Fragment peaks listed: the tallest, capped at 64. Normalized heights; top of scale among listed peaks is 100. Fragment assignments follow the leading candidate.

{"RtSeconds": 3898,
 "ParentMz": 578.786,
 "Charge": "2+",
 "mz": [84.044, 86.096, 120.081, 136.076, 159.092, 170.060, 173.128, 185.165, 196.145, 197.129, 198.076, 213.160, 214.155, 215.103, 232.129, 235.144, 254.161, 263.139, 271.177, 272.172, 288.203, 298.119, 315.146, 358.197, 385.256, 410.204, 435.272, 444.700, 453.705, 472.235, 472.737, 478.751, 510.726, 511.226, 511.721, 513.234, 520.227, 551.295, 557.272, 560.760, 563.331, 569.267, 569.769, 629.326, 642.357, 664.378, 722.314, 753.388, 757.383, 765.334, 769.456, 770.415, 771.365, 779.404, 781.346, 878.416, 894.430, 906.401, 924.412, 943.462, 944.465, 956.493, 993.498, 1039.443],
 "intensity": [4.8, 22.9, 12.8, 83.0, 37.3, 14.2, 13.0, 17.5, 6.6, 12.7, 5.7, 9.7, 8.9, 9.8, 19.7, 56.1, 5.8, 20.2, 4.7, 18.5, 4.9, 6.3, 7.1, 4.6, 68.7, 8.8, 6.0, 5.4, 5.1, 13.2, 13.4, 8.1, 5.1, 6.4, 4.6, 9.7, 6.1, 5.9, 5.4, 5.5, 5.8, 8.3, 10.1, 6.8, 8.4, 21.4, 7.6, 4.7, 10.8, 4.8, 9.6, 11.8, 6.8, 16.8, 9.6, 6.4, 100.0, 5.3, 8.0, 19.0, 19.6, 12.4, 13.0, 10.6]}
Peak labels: imm Q-17 at 84.044, imm L/I at 86.096, imm F at 120.081, imm Y at 136.076, internal-VD at 215.103, a2 at 235.144, b2 at 263.139, y2-17 at 271.177, y2 at 288.203, y3 at 435.272, y4 at 563.331, y5 at 664.378, y6 at 779.404, y7 at 894.430, y8 at 993.498
Likeliest peptide: YVDDTQFLR (confidence 99%)
Modifications: none
Chemical formula: C52H77N13O17
Intensity explained: 41%
Bond coverage: 7 of 8
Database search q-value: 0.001
Protein match: HLA class I histocompatibility antigen, alpha chain F (HLA-F, P30511)
Protein positions: 48-56
Species: Homo sapiens
Order not fixed by the main ion series: L8-R9
Probably mixed in: IVWQEDPRL (2+, m/z 578.31): b2 at 213.160, y3 at 385.256, y5 at 629.326, y6 at 757.383, b6 at 771.365, y7 at 943.462

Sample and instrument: organism=Homo sapiens. Which protease was used? None; the peptides were measured undigested. Instrument used: Orbitrap Fusion. Fragmentation used: HCD.